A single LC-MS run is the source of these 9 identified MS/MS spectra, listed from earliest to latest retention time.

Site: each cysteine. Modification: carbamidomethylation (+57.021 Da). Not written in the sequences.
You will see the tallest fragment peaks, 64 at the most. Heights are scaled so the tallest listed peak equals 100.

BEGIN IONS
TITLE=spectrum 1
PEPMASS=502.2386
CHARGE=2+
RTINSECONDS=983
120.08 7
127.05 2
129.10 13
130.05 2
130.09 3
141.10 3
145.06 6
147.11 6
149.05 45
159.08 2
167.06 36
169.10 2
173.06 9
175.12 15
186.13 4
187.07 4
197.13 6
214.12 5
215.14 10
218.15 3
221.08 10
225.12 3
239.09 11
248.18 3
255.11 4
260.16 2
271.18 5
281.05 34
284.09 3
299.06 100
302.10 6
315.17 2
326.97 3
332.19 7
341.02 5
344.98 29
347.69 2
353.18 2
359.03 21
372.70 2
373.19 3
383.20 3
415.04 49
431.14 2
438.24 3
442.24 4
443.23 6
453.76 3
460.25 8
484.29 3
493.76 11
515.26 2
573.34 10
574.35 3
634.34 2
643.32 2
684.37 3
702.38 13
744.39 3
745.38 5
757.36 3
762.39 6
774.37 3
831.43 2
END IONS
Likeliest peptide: DGEEIQNAK (0.99)
Monoisotopic mass: 1002.4618 Da; Cleavages seen: 7 of 8
Peak labels: 147.11 [y1] | 218.15 [y2] | 332.19 [y3] | 460.25 [y4] | 573.34 [y5] | 702.38 [y6] | 831.43 [y7] | 173.06 [b2] | 302.10 [b3] | 431.14 [b4] | 129.10 [y1-H2O] | 130.09 [y1-NH3] | 315.17 [y3-NH3] | 442.24 [y4-H2O] | 443.23 [y4-NH3] | 684.37 [y6-H2O] | 284.09 [b3-H2O] | 145.06 [a2]

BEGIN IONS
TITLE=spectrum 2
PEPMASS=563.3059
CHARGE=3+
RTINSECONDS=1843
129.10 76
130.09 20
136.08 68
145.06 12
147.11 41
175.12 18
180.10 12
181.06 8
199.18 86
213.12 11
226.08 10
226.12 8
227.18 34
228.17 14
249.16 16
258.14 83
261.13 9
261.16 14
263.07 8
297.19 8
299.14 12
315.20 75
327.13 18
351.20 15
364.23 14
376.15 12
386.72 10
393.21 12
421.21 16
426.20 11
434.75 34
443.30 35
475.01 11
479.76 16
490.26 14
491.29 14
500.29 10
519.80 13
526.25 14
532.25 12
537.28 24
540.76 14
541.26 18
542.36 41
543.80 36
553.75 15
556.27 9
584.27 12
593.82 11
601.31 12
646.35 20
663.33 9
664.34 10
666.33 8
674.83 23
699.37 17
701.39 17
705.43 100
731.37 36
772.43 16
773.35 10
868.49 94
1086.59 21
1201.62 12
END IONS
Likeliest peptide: IIIM(ox)DPTNKGVGGTQK (0.99)
Monoisotopic mass: 1686.8975 Da; Cleavages seen: 8 of 15
Peak labels: 147.11 [y1] | 490.26 [y5] | 646.35 [y7] | 1086.59 [y11] | 543.80 [y11++] | 1201.62 [y12] | 601.31 [y12++] | 674.83 [y13++] | 731.37 [y14++] | 227.18 [b2] | 699.37 [b6] | 129.10 [y1-H2O] | 130.09 [y1-NH3] | 258.14 [y2-NH3] | 180.10 [y3-NH3++] | 666.33 [y13-NH3++] | 199.18 [a2] | 376.15 [internal IM(ox)D]

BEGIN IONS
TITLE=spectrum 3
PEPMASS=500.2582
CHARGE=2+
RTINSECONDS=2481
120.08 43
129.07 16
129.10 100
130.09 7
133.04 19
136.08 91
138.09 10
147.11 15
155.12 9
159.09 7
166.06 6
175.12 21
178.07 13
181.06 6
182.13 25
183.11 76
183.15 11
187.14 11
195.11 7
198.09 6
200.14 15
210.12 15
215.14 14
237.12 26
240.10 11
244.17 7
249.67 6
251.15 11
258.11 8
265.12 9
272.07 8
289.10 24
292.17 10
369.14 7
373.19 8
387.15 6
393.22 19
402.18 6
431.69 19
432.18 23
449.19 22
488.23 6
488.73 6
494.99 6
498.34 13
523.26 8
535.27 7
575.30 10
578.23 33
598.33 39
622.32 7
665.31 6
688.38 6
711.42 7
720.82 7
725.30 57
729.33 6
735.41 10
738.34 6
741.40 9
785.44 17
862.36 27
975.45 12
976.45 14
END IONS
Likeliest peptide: CQLPPAWK (0.90)
Monoisotopic mass: 998.5008 Da; Cleavages seen: 3 of 7
Peak labels: 147.11 [y1] | 598.33 [y5] | 711.42 [y6] | 289.10 [b2] | 402.18 [b3] | 129.10 [y1-H2O] | 130.09 [y1-NH3] | 272.07 [b2-NH3] | 133.04 [a1] | 159.09 [immonium W]

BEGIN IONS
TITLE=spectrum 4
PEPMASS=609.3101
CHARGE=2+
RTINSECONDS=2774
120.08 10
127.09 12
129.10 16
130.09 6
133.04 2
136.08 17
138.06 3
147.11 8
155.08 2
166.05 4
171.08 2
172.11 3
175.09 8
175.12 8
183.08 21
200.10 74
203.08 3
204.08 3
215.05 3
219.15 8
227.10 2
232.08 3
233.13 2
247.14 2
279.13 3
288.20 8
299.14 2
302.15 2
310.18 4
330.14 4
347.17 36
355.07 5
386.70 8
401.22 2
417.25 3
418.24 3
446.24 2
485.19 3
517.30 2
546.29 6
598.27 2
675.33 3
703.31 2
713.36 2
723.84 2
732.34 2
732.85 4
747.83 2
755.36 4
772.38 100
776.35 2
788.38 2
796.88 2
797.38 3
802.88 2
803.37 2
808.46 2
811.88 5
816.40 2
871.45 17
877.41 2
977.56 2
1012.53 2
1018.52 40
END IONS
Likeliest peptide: AQFVPEEEIR (0.99)
Monoisotopic mass: 1216.6088 Da; Cleavages seen: 8 of 9
Peak labels: 175.12 [y1] | 288.20 [y2] | 417.25 [y3] | 546.29 [y4] | 675.33 [y5] | 772.38 [y6] | 386.70 [y6++] | 871.45 [y7] | 1018.52 [y8] | 200.10 [b2] | 347.17 [b3] | 446.24 [b4] | 755.36 [y6-NH3] | 183.08 [b2-NH3] | 330.14 [b3-NH3] | 172.11 [a2] | 418.24 [a4] | 219.15 [internal FV-CO] | 227.10 [internal PE] | 247.14 [internal FV] | 485.19 [internal PEEE] | 598.27 [internal PEEEI] | 120.08 [immonium F]

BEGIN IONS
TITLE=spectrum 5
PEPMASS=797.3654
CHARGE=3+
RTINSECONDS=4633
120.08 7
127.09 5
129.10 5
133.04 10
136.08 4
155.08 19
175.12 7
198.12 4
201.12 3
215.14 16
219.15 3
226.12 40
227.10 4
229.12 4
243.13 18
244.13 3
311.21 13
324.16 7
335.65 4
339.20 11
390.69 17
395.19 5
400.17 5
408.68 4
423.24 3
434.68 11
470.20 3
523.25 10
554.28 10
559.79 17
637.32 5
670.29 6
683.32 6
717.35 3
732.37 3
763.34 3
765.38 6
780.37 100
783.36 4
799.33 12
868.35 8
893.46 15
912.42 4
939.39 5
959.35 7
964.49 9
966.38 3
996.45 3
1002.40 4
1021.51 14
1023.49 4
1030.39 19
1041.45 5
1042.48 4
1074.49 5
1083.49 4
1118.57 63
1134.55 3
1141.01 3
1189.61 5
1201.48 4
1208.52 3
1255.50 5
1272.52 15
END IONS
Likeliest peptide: LEPPEAQM(ox)ECAPGALPEMFTR (0.99)
Monoisotopic mass: 2389.0752 Da; Cleavages seen: 15 of 20
Peak labels: 175.12 [y1] | 423.24 [y3] | 554.28 [y4] | 683.32 [y5] | 780.37 [y6] | 390.69 [y6++] | 893.46 [y7] | 964.49 [y8] | 1021.51 [y9] | 1118.57 [y10] | 559.79 [y10++] | 1189.61 [y11] | 1074.49 [y19++] | 243.13 [b2] | 637.32 [b6] | 765.38 [b7] | 912.42 [b8] | 1041.45 [b9] | 1201.48 [b10] | 1272.52 [b11] | 763.34 [y6-NH3] | 1042.48 [y19-CH4SO++] | 1208.52 [b11-CH4SO] | 1255.50 [b11-NH3] | 215.14 [a2] | 127.09 [internal PG-CO] | 155.08 [internal PG] | 226.12 [internal APG] | 324.16 [internal EPP] | 339.20 [internal PGAL] | 395.19 [internal PPEA] | 523.25 [internal PPEAQ] | 670.29 [internal PPEAQM(ox)] | 120.08 [immonium F] | 133.04 [immonium C(cam)]

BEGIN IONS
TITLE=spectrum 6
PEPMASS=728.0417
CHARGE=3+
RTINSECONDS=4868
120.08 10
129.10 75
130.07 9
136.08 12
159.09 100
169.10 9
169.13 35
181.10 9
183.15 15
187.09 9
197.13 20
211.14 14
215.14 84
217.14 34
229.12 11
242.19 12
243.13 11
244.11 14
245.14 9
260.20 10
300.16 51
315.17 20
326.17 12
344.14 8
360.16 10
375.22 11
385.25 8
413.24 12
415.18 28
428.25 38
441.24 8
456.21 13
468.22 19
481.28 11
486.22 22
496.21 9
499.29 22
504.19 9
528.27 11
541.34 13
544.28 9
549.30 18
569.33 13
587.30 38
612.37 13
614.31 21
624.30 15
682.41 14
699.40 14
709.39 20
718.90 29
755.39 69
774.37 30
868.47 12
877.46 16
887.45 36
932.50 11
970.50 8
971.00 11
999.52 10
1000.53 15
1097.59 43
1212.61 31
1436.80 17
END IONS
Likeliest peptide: EIWGMEPTLEKIPAPDDKI (0.90)
Monoisotopic mass: 2181.1028 Da; Cleavages seen: 8 of 18
Peak labels: 260.20 [y2] | 375.22 [y3] | 587.30 [y5] | 755.39 [y7] | 868.47 [y8] | 1436.80 [y13] | 718.90 [y13++] | 877.46 [y16++] | 970.50 [y17++] | 243.13 [b2] | 242.19 [y2-H2O] | 468.22 [b4-H2O] | 215.14 [a2] | 441.24 [internal EPTL] | 456.21 [internal PDDK] | 496.21 [internal PAPDD] | 504.19 [internal WGME] | 569.33 [internal PTLEK] | 624.30 [internal PAPDDK] | 682.41 [internal PTLEKI] | 159.09 [immonium W] | 971.00 [y17++ isotope]

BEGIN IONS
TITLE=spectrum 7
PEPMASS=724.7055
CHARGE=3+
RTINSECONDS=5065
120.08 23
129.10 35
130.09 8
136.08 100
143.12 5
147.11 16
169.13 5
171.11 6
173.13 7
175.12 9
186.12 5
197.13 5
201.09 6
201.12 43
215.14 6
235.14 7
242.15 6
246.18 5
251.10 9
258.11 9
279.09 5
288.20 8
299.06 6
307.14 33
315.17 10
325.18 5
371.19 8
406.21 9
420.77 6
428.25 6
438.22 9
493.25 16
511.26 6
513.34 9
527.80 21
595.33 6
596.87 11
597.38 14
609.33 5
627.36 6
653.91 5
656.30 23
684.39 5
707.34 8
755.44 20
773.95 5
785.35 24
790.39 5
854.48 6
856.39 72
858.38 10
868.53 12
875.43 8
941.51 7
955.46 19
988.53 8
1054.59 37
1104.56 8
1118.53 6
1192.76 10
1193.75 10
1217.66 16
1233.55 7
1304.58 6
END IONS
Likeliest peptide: ISNLKQAIADYVAEYSVCK (0.99)
Monoisotopic mass: 2171.0933 Da; Cleavages seen: 16 of 18
Peak labels: 147.11 [y1] | 307.14 [y2] | 406.21 [y3] | 493.25 [y4] | 656.30 [y5] | 785.35 [y6] | 856.39 [y7] | 955.46 [y8] | 1118.53 [y9] | 1233.55 [y10] | 1304.58 [y11] | 201.12 [b2] | 315.17 [b3] | 428.25 [b4] | 684.39 [b6] | 755.44 [b7] | 868.53 [b8] | 1054.59 [b10] | 527.80 [b10++] | 1217.66 [b11] | 609.33 [b11++] | 129.10 [y1-H2O] | 130.09 [y1-NH3] | 875.43 [b16-NH3++] | 173.13 [a2] | 143.12 [internal VA-CO] | 171.11 [internal VA] | 201.09 [internal AE] | 251.10 [internal YS] | 371.19 [internal AIAD] | 136.08 [immonium Y]

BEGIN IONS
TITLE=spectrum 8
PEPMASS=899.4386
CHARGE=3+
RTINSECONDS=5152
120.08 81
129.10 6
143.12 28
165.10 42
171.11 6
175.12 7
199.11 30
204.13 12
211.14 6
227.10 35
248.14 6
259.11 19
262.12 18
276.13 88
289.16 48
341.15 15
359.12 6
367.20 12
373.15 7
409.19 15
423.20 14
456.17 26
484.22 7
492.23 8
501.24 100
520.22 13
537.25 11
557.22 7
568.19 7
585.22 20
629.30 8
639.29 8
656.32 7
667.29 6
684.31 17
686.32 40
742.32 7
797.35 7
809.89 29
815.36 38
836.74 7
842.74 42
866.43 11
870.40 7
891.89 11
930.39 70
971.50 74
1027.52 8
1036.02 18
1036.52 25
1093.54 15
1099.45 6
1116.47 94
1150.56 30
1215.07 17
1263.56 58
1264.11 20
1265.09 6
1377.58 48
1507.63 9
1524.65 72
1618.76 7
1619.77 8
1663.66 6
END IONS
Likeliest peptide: GLPENDEPILPDRFLTFSCQYGK (0.99)
Monoisotopic mass: 2695.2952 Da; Cleavages seen: 11 of 22
Peak labels: 204.13 [y2] | 367.20 [y3] | 742.32 [y6] | 1618.76 [y13] | 809.89 [y13++] | 866.43 [y14++] | 971.50 [y16++] | 1036.02 [y17++] | 1093.54 [y18++] | 1150.56 [y19++] | 1215.07 [y20++] | 842.74 [y21+++] | 171.11 [b2] | 129.10 [y1-H2O] | 1027.52 [y17-NH3++] | 143.12 [a2] | 341.15 [internal PEN] | 359.12 [internal END] | 456.17 [internal PEND] | 585.22 [internal PENDE] | 120.08 [immonium F] | 1036.52 [y17++ isotope] | 1619.77 [y13 isotope]
Probable co-eluting peptide: FQFNFWDEGQPDNR/2 at m/z 900.39, with 175.12 [y1] | 276.13 [b2] | 289.16 [y2] | 423.20 [b3] | 501.24 [y4] | 537.25 [b4] | 629.30 [y5] | 684.31 [b5] | 686.32 [y6] | 815.36 [y7] | 930.39 [y8] | 1116.47 [y9] | 1377.58 [y11] | 1524.65 [y12]

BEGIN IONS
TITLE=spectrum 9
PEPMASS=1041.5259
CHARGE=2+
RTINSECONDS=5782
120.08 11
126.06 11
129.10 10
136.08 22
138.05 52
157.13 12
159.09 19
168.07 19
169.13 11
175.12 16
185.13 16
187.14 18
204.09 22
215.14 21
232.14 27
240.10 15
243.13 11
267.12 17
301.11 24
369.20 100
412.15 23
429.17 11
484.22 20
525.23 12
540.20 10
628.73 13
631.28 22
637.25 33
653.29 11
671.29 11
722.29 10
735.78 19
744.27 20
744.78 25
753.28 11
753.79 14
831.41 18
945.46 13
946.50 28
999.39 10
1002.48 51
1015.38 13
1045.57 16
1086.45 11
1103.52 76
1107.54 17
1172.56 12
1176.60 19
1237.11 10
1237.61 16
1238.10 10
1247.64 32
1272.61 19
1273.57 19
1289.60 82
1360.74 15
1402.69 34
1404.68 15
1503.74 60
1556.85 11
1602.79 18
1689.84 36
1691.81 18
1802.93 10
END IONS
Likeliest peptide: YMSSGPVLAMVWEGQSIVK (0.90)
Monoisotopic mass: 2081.0326 Da; Cleavages seen: 6 of 18
Peak labels: 946.50 [y8] | 1045.57 [y9] | 1176.60 [y10] | 1247.64 [y11] | 1360.74 [y12] | 1556.85 [y14] | 129.10 [y1-H2O] | 267.12 [a2] | 136.08 [immonium Y] | 159.09 [immonium W]

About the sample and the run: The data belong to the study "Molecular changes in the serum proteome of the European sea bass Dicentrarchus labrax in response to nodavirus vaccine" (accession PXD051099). The origin of the sample is Dicentrarchus labrax. Sample conditions: material: blood serum. enzyme=trypsin. Instrument = Orbitrap Exploris 480.